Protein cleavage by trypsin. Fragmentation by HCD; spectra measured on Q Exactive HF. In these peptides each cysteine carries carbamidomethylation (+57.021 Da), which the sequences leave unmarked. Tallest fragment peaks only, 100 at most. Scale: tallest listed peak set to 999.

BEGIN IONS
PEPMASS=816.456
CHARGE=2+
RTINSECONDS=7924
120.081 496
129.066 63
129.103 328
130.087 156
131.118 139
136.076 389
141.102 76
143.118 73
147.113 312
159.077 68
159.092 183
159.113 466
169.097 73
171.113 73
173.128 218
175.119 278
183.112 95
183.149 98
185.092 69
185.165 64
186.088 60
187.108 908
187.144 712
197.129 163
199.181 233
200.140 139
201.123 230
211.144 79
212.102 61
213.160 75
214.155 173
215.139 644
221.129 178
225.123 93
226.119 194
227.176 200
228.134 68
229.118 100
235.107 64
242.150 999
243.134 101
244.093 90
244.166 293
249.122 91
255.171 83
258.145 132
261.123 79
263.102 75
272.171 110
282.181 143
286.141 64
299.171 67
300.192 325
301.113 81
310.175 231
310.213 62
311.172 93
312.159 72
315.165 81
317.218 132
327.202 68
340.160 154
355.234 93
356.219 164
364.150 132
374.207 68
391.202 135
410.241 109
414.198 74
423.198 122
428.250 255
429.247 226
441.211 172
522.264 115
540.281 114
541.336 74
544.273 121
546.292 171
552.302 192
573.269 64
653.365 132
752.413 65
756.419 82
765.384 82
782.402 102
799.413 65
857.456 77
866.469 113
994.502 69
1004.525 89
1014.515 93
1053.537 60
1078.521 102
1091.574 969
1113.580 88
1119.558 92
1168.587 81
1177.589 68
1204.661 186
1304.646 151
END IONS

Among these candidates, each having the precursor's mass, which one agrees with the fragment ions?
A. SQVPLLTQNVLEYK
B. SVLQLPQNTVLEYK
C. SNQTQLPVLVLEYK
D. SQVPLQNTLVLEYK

It is B, SVLQLPQNTVLEYK. The b and y ions that match come to 5 for A, 12 for B, 3 for C and 5 for D.

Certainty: secure
Interpreted peaks: [(129.103, "y1-H2O"), (130.087, "y1-NH3"), (136.076, "immonium Y"), (147.113, "y1"), (159.113, "a2"), (169.097, "b2-H2O"), (187.108, "b2"), (282.181, "b3-H2O"), (300.192, "b3"), (310.175, "y2"), (315.165, "int. NTV"), (340.160, "int. PQN"), (355.234, "int. LQL"), (410.241, "b4-H2O"), (428.250, "b4"), (441.211, "int. PQNT"), (540.281, "int. PQNTV"), (541.336, "b5"), (546.292, "y9++"), (552.302, "y4"), (653.365, "int. PQNTVL"), (752.413, "y6"), (866.469, "y7"), (1091.574, "y9"), (1204.661, "y10")]